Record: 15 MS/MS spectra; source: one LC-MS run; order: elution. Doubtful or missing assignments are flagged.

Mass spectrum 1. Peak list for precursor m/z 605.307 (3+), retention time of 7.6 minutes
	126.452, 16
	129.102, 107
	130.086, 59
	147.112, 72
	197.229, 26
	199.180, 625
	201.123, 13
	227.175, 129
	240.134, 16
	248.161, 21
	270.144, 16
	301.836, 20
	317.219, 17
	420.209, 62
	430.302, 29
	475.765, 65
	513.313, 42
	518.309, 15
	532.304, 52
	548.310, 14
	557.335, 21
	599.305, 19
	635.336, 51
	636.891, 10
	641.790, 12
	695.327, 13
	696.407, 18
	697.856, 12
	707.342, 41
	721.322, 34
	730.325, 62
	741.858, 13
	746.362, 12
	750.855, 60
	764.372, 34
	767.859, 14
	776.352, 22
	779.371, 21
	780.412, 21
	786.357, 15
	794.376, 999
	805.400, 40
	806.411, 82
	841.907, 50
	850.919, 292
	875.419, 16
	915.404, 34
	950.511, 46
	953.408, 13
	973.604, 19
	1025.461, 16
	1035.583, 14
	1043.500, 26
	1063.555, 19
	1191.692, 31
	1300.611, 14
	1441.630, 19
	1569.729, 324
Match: IISSIEQKEESKGSEK and a sodium ion in place of a proton (+21.982 Da), position not fixed by the fragments (confidence 0.90)
Observed mass: 1812.899 Da
Peak identities:
129.10,y1-H2O
130.09,y1-NH3
147.11,y1
199.18,a2
201.12,int IS
227.18,b2
420.21,y4
548.31,y5
599.31,precursor-H2O(3+)
635.34,y6
641.79,y11-H2O(2+)
697.86,b12(2+)
707.34,y12(2+)
741.86,y13-H2O(2+)
746.36,y7-H2O
750.86,y13(2+)
764.37,y7
794.38,y14(2+)
841.91,y15-H2O(2+)
850.92,y15(2+)
915.40,y8
1043.50,y9
1300.61,y11
1569.73,y14-H2O

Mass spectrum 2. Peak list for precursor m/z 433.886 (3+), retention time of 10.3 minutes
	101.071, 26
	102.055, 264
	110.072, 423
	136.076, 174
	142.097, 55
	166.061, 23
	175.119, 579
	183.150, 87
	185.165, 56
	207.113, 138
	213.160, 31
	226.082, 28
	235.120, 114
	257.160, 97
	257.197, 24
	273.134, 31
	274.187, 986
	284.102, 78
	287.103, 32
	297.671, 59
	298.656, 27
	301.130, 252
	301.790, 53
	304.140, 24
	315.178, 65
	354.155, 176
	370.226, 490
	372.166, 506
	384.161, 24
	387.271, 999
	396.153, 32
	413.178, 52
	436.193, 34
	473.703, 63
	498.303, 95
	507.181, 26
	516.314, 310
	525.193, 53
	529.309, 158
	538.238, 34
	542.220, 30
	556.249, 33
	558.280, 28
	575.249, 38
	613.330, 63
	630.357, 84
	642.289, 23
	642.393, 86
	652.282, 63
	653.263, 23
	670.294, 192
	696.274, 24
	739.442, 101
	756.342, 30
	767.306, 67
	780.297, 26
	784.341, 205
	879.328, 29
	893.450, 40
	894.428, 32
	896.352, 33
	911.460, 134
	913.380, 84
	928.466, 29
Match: AYHPSNNELVR (confidence 0.99)
Mods: none
Observed mass: 1298.636 Da
Peak identities:
102.06,E immonium
110.07,H immonium
136.08,Y immonium
175.12,y1
185.17,int LV-CO
207.11,a2
213.16,int LV
235.12,int HP
257.16,y2-NH3
273.13,int YH-CO
274.19,y2
301.13,int YH
354.16,b3-H2O
372.17,b3
384.16,b7-NH3(2+)
387.27,y3
413.18,int PSNN
436.19,int HPSN
498.30,y4-H2O
516.31,y4
538.24,b5-H2O
542.22,int PSNNE
556.25,b5
613.33,y5-NH3
630.36,y5
652.28,b6-H2O
653.26,b6-NH3
670.29,b6
756.34,a7
767.31,b7-NH3
784.34,b7
896.35,b8-NH3
911.46,y8-NH3
913.38,b8

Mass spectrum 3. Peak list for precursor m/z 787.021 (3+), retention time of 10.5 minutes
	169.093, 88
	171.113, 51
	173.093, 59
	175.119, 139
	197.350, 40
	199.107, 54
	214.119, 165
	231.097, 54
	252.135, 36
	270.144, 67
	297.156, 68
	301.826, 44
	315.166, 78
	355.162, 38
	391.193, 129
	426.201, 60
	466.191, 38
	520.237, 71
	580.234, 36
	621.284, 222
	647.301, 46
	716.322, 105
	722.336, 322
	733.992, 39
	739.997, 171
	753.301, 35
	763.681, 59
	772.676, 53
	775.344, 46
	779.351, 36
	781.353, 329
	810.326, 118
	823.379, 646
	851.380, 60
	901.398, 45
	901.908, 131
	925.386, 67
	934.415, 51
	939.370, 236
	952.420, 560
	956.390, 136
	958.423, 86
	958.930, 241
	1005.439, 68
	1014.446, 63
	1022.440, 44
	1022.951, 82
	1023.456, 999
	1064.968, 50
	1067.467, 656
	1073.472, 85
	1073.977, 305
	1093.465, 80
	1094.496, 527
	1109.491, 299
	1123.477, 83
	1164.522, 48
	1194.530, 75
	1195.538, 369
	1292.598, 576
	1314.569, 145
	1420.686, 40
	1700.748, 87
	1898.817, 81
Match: AAATENTEEKPTAAETTTESER with a sodium ion in place of a proton (+21.982 Da); the site is not settled (confidence 0.90)
Observed mass: 2358.041 Da
Peak identities:
171.11,int PT-CO
173.09,int AT
175.12,y1
199.11,int PT
214.12,b3
231.10,int TE
252.14,int PTA-H2O
270.14,int PTA
297.16,b4-H2O
315.17,b4
391.19,y3
426.20,b5-H2O
520.24,y4
621.28,y5
722.34,y6
781.35,precursor-NH3(3+)
810.33,b8
823.38,y7
901.40,y16(2+)
934.42,y8-H2O
939.37,b9
952.42,y8
958.42,y17(2+)
1005.44,y9-H2O
1014.45,y18-NH3(2+)
1022.95,y18(2+)
1023.46,y9
1064.97,y19-NH3(2+)
1067.47,b10
1073.47,y19(2+)
1094.50,y10
1164.52,b11
1195.54,y11
1292.60,y12
1420.69,y13
1700.75,y15
1898.82,y17-NH3

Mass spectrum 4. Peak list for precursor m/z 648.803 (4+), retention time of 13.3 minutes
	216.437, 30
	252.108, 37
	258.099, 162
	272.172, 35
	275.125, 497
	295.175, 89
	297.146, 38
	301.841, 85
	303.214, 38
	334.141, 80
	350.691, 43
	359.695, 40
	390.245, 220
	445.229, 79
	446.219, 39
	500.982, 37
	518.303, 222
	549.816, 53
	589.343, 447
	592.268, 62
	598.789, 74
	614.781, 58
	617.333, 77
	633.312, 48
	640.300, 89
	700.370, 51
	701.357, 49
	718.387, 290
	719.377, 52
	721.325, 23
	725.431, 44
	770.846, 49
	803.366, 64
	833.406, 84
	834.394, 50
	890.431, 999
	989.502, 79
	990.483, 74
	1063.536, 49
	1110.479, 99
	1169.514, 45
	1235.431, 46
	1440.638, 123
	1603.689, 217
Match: HHGIM[+15.9949]IGM[+31.9898]GQKDSYVGDEAQSKR (confidence 0.85)
Mods: oxidation on M5 and dioxidation on M8
Observed mass: 2591.183 Da
Peak identities:
275.13,b2
295.18,y5(2+)
303.21,y2
334.14,int IGM[+31.9898]
350.69,y6-H2O(2+)
359.70,y6(2+)
390.25,y3
445.23,b4
518.30,y4
589.34,y5
592.27,b5
700.37,y6-H2O
701.36,y6-NH3
718.39,y6
833.41,y7
834.39,y15(2+)
890.43,y8
989.50,y9
1110.48,b10
1440.64,b13
1603.69,b14

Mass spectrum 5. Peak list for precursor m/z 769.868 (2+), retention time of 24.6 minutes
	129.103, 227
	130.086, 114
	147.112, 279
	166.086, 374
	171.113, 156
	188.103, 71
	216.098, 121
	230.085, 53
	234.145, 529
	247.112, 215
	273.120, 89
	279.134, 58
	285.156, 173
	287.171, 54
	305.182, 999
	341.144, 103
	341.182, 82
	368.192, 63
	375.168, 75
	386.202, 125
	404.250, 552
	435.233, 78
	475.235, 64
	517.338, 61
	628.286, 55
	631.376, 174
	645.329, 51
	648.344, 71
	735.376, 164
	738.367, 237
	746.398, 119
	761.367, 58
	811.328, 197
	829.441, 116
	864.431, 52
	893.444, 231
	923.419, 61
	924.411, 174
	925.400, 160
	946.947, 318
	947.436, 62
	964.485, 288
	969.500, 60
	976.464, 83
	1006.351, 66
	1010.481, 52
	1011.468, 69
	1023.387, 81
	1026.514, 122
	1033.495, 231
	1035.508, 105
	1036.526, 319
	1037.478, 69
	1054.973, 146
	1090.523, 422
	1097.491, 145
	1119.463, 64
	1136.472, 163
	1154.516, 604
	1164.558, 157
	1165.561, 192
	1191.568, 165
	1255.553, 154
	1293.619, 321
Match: VM[+15.9949]QEATQSGGVRPY (confidence 0.90)
Mods: oxidation on M2
Observed mass: 1537.721 Da
Peak identities:
247.11,b2
279.13,y2
368.19,y7(2+)
375.17,b3
435.23,y3
648.34,y6
735.38,y7
964.49,y9
1035.51,y10
1164.56,y11
1165.56,y11 M+1

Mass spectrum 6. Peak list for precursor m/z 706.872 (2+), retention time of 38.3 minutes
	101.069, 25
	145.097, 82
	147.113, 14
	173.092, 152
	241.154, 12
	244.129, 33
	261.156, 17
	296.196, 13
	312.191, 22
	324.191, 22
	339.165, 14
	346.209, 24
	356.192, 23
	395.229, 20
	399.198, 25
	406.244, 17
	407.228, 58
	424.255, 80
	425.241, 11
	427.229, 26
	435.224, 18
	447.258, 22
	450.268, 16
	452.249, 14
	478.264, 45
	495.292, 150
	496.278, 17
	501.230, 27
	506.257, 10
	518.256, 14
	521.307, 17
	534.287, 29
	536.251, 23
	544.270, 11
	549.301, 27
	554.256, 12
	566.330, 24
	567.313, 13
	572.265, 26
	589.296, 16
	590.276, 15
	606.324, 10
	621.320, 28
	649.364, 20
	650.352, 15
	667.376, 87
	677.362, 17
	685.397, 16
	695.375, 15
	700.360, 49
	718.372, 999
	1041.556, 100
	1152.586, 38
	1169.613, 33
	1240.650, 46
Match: TAAQN[-17.0265]IIPSSTGAAK (confidence 0.70)
Observed mass: 1411.729 Da
Peak identities:
101.07,Q immonium
145.10,a2
147.11,y1
173.09,b2
244.13,b3
324.19,int N[-17.0265]II
339.17,int QN[-17.0265]I
346.21,y4
407.23,y9-H2O(2+)
447.26,y5
452.25,int QN[-17.0265]II
501.23,int PSSTGA
534.29,y6
621.32,y7
667.38,a7
677.36,b7-H2O
695.38,b7
700.36,y8-H2O
718.37,y8
1041.56,y11
1152.59,y12-NH3
1169.61,y12
1240.65,y13

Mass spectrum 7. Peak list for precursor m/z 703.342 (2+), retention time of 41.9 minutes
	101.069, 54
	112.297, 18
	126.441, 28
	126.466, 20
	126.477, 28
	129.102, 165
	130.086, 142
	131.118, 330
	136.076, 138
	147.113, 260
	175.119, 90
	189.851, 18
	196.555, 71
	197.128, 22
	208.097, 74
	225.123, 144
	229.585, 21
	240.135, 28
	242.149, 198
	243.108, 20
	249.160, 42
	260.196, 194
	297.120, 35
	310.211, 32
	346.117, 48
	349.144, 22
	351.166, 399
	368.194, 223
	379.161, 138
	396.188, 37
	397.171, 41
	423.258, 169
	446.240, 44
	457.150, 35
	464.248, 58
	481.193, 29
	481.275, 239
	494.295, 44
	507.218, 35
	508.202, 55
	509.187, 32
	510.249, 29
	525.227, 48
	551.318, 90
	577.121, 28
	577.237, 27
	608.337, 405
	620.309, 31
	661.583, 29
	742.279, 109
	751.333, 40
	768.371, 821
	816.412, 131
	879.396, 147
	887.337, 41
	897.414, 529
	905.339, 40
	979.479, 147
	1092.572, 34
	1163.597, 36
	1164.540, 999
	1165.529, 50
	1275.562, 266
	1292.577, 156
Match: LQN[-17.0265]GLEC[+57.0215]GGAYLK (confidence 0.75)
Observed mass: 1404.669 Da
Peak identities:
101.07,Q immonium
129.10,y1-H2O
130.09,y1-NH3
136.08,Y immonium
147.11,y1
225.12,b2-NH3
242.15,b2
260.20,y2
346.12,int C[+57.0215]GGA
368.19,a4
379.16,b4-NH3
396.19,b4
397.17,int N[-17.0265]GLE
423.26,y3
494.30,y4
551.32,y5
608.34,y6
620.31,b6-H2O
751.33,y7-NH3
768.37,y7
879.40,y8-H2O
897.41,y8
1164.54,y11
1275.56,y12-NH3
1292.58,y12

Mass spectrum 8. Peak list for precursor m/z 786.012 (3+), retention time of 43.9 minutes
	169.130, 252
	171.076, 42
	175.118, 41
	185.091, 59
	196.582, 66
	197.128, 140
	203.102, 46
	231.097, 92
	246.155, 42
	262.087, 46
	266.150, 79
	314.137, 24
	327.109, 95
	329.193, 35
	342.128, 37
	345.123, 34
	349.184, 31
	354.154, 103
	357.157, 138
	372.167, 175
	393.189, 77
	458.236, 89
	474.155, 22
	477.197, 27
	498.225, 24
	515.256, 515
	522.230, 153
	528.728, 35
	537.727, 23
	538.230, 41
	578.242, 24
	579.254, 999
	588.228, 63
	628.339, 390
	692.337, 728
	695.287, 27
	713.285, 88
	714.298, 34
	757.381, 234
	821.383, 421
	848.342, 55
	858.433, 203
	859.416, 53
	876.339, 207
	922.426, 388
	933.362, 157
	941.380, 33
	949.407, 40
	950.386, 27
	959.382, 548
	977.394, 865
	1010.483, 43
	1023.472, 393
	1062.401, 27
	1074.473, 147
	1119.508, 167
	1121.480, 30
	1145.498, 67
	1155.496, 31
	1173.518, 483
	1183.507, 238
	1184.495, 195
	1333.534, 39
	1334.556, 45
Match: FSHPEDYTPVC[+57.0215]TTELGEM[+15.9949]AR (confidence 0.99)
Mods: carbamidomethylation on C11 and oxidation on M18
Observed mass: 2355.014 Da
Peak identities:
175.12,y1
185.09,int TT-H2O
197.13,int PV
203.10,int TT
231.10,int TE
246.16,y2
262.09,int C[+57.0215]T
329.19,y3-CH4SO
342.13,int PED
354.15,b3-H2O
357.16,int PVC[+57.0215]
372.17,b3
393.19,y3
458.24,y4-CH4SO
477.20,int DYTP
515.26,y5-CH4SO
522.23,y4
528.73,b9-H2O(2+)
537.73,b9(2+)
579.25,y5
628.34,y6-CH4SO
692.34,y6
713.29,b6
757.38,y7-CH4SO
821.38,y7
858.43,y8-CH4SO
876.34,b7
922.43,y8
949.41,a8
959.38,b8-H2O
977.39,b8
1023.47,y9
1119.51,y10-CH4SO
1155.50,b10-H2O
1173.52,b10
1183.51,y10
1333.53,b11

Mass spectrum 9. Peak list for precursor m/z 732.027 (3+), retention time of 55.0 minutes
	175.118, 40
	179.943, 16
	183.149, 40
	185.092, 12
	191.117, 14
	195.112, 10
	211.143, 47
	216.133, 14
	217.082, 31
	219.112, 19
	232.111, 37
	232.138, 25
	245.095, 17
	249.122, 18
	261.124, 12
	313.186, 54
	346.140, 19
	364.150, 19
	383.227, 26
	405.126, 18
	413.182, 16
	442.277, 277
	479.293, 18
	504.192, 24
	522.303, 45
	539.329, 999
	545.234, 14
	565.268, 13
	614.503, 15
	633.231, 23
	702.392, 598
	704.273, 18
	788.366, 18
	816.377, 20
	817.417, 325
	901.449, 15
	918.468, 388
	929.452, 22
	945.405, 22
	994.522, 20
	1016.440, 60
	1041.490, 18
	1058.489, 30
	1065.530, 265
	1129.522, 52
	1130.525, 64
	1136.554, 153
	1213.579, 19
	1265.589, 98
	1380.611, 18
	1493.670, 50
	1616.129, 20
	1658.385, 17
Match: IPSKPM[+15.9949]C[+57.0215]VEAFTDYPPLGR (confidence 0.98)
Mods: oxidation on M6 and carbamidomethylation on C7
Observed mass: 2193.059 Da
Peak identities:
175.12,y1
183.15,a2
185.09,int PS
191.12,int AF-CO
195.11,int PP
211.14,b2
216.13,int SK
217.08,int TD
219.11,int AF
232.14,y2
245.10,int PM[+15.9949]
249.12,int FT
261.12,int YP
313.19,int PSK
346.14,int FTD-H2O
364.15,int FTD
405.13,int PM[+15.9949]C[+57.0215]
442.28,y4
504.19,int PM[+15.9949]C[+57.0215]V
522.30,y5-NH3
539.33,y5
565.27,b10(2+)
633.23,int PM[+15.9949]C[+57.0215]VE
702.39,y6
704.27,int PM[+15.9949]C[+57.0215]VEA
817.42,y7
901.45,y8-NH3
918.47,y8
929.45,b8
1041.49,b9-NH3
1058.49,b9
1065.53,y9
1129.52,b10
1130.53,b10 M+1
1136.55,y10
1265.59,y11

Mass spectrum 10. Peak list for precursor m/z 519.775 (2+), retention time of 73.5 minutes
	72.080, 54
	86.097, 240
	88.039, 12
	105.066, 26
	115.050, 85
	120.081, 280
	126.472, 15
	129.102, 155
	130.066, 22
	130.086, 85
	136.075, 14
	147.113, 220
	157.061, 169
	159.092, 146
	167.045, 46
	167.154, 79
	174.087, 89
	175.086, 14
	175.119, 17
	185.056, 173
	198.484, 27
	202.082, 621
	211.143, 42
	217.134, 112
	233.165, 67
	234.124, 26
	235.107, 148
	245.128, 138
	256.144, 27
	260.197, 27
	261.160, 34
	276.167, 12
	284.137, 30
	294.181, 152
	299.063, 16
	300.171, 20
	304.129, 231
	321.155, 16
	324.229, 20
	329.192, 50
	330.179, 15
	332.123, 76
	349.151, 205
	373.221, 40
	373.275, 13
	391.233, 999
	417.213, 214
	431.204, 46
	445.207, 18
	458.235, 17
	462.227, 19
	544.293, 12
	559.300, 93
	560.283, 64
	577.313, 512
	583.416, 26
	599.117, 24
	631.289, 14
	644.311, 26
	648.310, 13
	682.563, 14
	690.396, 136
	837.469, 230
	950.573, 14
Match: SNFLWPFK (confidence 0.99)
Mods: none
Observed mass: 1037.535 Da
Peak identities:
86.10,L/I immonium
120.08,F immonium
129.10,y1-H2O
130.09,y1-NH3
147.11,y1
159.09,W immonium
174.09,a2
185.06,b2-NH3
202.08,b2
217.13,int PF-CO
233.17,int FL-CO
245.13,int PF
256.14,int WP-CO
261.16,int FL
284.14,int WP
294.18,y2
300.17,int LW
321.16,a3
332.12,b3-NH3
349.15,b3
373.22,y3-H2O
391.23,y3
445.21,b4-NH3
544.29,int FLWP
559.30,y4-H2O
560.28,y4-NH3
577.31,y4
631.29,b5-NH3
648.31,b5
690.40,y5
837.47,y6

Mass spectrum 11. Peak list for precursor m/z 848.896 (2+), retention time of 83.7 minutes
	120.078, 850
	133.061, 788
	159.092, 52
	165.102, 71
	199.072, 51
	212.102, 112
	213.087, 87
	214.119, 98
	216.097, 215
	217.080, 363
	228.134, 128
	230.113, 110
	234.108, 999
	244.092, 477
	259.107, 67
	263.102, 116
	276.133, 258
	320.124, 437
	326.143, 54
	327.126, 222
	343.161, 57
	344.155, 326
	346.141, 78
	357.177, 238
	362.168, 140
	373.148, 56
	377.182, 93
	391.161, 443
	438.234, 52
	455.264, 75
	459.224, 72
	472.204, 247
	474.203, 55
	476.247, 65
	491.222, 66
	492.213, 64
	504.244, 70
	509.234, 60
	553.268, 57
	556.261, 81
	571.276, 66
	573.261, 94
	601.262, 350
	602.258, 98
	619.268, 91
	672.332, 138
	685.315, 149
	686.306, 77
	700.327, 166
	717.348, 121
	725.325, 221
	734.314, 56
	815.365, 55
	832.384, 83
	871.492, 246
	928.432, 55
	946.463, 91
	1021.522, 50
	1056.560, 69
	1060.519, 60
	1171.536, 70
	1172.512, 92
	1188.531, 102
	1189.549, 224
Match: FDGALNVDLNEFQTN (confidence 0.99)
Mods: none
Observed mass: 1695.777 Da
Peak identities:
133.06,y1
212.10,int QT-H2O
214.12,int NV
216.10,y2-H2O
217.08,y2-NH3
228.13,int LN
230.11,int QT
234.11,y2
244.09,int NE
263.10,b2
276.13,int FQ
320.12,b3
343.16,int DLN
344.16,y3-H2O
357.18,int LNE
362.17,y3
373.15,b4-H2O
377.18,int FQT
391.16,b4
472.20,int DLNE
476.25,a5
491.22,y4-H2O
492.21,y4-NH3
504.24,b5
509.23,y4
601.26,b6-NH3
700.33,b7-NH3
734.31,y6-H2O
832.38,b8
928.43,b9-NH3
1171.54,b11-NH3

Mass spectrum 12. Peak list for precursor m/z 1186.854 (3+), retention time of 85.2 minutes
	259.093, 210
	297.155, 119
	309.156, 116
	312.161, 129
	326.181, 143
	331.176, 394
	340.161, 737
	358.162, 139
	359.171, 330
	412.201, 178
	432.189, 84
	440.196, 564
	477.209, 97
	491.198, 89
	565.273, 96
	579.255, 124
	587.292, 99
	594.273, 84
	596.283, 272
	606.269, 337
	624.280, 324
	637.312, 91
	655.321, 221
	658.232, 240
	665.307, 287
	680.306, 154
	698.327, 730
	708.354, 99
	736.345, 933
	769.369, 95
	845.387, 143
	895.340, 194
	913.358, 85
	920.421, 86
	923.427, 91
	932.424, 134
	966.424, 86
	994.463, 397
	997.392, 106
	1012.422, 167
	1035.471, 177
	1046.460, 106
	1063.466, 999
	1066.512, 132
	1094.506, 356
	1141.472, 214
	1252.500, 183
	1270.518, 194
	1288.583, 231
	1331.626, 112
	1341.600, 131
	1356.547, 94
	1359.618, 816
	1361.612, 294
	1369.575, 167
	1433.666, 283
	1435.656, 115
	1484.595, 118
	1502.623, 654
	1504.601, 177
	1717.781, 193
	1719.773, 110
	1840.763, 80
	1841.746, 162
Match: FYGAGGAPPGGMPGAAPGGFPGGQPGADSN[+0.9840]DGPTVEEVD (confidence 0.55)
Observed mass: 3557.540 Da
Peak identities:
297.16,int PGAA
309.16,int PPGG
340.16,a3
358.16,int VEE
359.17,int PGGF
440.20,int PPGGM
491.20,y4
596.28,a7
606.27,b7-H2O
624.28,b7
845.39,y8
932.42,b11
1035.47,a12
1063.47,b12
1288.58,b15
1331.63,a16
1341.60,b16-H2O
1359.62,b16
1484.60,y15-H2O
1502.62,y15
1717.78,b20
1841.75,y19

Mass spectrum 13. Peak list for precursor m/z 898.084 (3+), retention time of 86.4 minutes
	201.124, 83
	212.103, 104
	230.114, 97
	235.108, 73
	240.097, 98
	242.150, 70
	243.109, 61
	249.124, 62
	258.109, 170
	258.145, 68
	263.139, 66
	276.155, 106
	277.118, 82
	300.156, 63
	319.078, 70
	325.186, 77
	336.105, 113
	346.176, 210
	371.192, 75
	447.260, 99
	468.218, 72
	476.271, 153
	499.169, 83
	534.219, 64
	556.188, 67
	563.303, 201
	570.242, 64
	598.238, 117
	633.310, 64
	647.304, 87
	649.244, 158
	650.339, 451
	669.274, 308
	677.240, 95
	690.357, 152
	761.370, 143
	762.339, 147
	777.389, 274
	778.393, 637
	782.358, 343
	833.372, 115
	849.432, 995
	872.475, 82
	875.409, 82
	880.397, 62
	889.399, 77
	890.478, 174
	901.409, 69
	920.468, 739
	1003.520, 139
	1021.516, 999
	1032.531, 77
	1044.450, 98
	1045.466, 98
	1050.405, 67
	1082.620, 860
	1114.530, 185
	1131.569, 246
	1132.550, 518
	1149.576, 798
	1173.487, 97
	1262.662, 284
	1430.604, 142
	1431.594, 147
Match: LC[+119.0041]YVALDFEQEIQTAAQSSSLEK (confidence 0.90)
Mods: cysteinylation on C2
Observed mass: 2691.230 Da
Peak identities:
201.12,int SL
212.10,int QT-H2O
230.11,int QT
240.10,int EQ-H2O
242.15,int IQ
249.12,int FE-CO
258.11,int EQ
258.15,y2-H2O
263.14,int YV
276.16,y2
277.12,int FE
300.16,int ALD
336.11,b2
371.19,int QEI
447.26,int YVAL
476.27,y4
499.17,b3
534.22,int FEQE
556.19,int C[+119.0041]YVA
563.30,y5
570.24,a4
598.24,b4
633.31,y6-NH3
650.34,y6
669.27,b5
761.37,y7-NH3
778.39,y7
782.36,b6
849.43,y8
920.47,y9
1021.52,y10
1044.45,b8
1131.57,y11-H2O
1132.55,y11-NH3
1149.58,y11
1173.49,b9
1262.66,y12
1430.60,b11

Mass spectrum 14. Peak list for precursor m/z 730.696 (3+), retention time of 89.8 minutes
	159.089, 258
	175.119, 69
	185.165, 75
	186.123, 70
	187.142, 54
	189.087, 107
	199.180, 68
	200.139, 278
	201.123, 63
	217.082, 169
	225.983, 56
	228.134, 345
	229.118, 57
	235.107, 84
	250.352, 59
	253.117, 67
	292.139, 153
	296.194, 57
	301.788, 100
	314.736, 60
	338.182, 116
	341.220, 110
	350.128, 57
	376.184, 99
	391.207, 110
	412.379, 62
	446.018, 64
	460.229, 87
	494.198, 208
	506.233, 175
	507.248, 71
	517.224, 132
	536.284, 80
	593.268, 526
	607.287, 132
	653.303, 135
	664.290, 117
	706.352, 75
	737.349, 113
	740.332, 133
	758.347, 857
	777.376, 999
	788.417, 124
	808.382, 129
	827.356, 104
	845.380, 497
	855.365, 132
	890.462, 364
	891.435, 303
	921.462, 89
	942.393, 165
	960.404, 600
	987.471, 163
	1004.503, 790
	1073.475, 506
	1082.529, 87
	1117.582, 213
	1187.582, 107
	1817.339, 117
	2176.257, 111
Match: TDGKDFLINLIDSPGHVDFS (confidence 0.99)
Mods: none
Observed mass: 2189.066 Da
Peak identities:
186.12,int GK
189.09,a2
200.14,int IN-CO
201.12,int ID-CO
217.08,b2
228.13,int IN
229.12,int ID
235.11,y2-H2O
253.12,y2
292.14,int PGH
341.22,int LIN
376.18,int DFL
391.21,int PGHV
506.23,int PGHVD
517.22,b5
653.30,int PGHVDF
664.29,b6
740.33,y7-H2O
758.35,y7
777.38,b7
827.36,y8-H2O
845.38,y8
890.46,b8
942.39,y9-H2O
960.40,y9
987.47,b9-NH3
1004.50,b9
1073.48,y10
1117.58,b10

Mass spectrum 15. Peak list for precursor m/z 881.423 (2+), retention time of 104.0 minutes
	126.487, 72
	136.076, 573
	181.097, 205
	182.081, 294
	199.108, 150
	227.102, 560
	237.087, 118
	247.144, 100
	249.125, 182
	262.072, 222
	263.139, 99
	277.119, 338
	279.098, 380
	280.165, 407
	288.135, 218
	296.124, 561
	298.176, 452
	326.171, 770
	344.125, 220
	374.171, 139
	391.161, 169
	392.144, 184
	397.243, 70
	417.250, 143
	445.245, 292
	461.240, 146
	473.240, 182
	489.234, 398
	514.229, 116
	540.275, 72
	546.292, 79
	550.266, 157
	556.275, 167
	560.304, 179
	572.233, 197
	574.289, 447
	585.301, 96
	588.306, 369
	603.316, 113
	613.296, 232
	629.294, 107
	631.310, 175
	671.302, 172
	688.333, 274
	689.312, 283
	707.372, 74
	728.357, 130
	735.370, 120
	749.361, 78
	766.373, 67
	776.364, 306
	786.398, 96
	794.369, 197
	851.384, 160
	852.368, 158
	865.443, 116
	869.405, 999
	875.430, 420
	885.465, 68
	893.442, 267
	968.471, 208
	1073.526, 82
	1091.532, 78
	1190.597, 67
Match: GTFPEVYVPTVFENY (confidence 0.99)
Mods: none
Observed mass: 1760.831 Da
Peak identities:
136.08,Y immonium
181.10,int PT-H2O
182.08,y1
199.11,int PT
227.10,int PE
247.14,int VF
249.13,int TF
263.14,int VY
277.12,int FE
279.10,y2-NH3
280.17,int VPT-H2O
288.14,b3-H2O
296.12,y2
298.18,int VPT
326.17,int PEV
374.17,int FPE
391.16,int FEN
397.24,int VPTV
445.25,int PTVF
461.24,int YVPT
473.24,int FPEV
489.23,int PEVY
514.23,b5-H2O
572.23,y4
574.29,int PTVFE
588.31,int PEVYV
603.32,a6
613.30,b6-H2O
631.31,b6
671.30,y5
688.33,int PTVFEN
766.37,a7
776.36,b7-H2O
794.37,b7
851.38,y7-H2O
852.37,y7-NH3
865.44,a8
869.41,y7
875.43,b8-H2O
893.44,b8
968.47,y8
1073.53,b10-H2O
1091.53,b10
1190.60,b11

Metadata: The biological source of the sample is Sordaria macrospora. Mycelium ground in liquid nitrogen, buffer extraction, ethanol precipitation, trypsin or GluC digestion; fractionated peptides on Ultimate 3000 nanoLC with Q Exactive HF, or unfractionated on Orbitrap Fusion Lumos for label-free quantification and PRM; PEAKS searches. Cleavage enzyme: trypsin.